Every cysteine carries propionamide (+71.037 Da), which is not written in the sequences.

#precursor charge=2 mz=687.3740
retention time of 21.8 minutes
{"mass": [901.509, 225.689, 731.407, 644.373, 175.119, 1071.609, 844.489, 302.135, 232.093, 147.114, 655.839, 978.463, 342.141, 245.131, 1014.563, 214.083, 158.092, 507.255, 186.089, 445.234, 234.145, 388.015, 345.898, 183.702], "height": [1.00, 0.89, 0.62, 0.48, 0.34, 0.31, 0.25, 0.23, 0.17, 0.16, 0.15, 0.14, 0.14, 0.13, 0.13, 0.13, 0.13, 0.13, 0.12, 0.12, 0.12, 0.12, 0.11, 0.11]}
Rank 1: SSGAGLGLSPTASLR (99%)
Mods: none
Formula: C57H100N18O21
Precursor mass error: +1.7 ppm
Matched intensity: 59%
Bond coverage: 7 of 14
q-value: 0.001
Neutral mass: 1372.733 Da
Cleavage: one end was not made by the enzyme
Stretches of unproven order: S1-G3, G5-L6, P10-L14
Annotated peaks:
175.119 y1+
644.373 y6+
731.407 y7+
844.489 y8+
901.509 y9+
1071.609 y11+
232.093 b3+
158.092 y1-NH3+
214.083 b3-H2O+
342.141 b5-H2O+
186.089 internal GAG

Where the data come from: Cleaved with trypsin. The fragmentation method was HCD, and the measurements were made on Orbitrap Exploris 240.